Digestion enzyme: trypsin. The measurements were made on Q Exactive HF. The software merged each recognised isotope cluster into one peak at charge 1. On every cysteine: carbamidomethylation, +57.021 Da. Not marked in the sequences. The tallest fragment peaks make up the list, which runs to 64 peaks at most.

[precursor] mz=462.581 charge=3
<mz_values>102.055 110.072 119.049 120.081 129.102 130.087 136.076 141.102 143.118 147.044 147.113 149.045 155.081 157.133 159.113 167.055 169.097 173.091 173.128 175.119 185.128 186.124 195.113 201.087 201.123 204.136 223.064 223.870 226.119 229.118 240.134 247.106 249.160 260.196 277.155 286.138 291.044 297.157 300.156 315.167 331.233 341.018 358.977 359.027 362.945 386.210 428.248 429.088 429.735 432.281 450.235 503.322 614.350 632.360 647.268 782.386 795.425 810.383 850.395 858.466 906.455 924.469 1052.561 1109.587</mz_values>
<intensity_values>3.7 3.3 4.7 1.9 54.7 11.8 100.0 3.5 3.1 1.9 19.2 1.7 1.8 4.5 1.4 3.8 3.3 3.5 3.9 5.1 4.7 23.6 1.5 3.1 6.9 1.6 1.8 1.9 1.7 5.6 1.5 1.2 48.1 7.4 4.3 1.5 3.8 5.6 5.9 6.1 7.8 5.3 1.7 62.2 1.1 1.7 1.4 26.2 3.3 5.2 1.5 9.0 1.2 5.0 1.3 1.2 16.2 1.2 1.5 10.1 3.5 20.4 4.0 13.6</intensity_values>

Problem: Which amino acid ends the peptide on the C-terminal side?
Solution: That is lysine (K).

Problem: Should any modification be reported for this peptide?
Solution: None.

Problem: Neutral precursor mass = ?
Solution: 1384.721 Da, which is the difference m/z − 1.00728 multiplied by 3.

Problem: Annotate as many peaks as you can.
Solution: 147.113 = y1 +K, 260.196 = y2 +I, 331.233 = y3 +A, 432.281 = y4 +T, 503.322 = y5 +A, 632.360 = y6 +E, 795.425 = y7 +Y, 924.469 = y8 +E, 1052.561 = y9 +K, 1109.587 = y10 +G, 277.155 = b2 +YI, 129.102 = y1-18, 130.087 = y1-17, 614.350 = y6-18, 906.455 = y8-18, 249.160 = a2, 155.081 = int(AT-18), 157.133 = int(AI-28), 173.091 = int(AT), 185.128 = int(AI), 186.124 = int(GK), 201.087 = int(EA), 297.157 = int(GKE-18), 315.167 = int(GKE), 428.248 = int(IGKE), 102.055 = E immonium, 136.076 = Y immonium

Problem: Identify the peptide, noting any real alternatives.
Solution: YIGKEYEATAIK
How sure: secure

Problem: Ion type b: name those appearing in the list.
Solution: b2.

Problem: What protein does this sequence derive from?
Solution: Glycosyl hydrolase family 88 (BJF96_g5339, A0A2J8CZY3), residues 303 to 314.

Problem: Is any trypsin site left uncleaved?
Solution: 1 missed, following K4.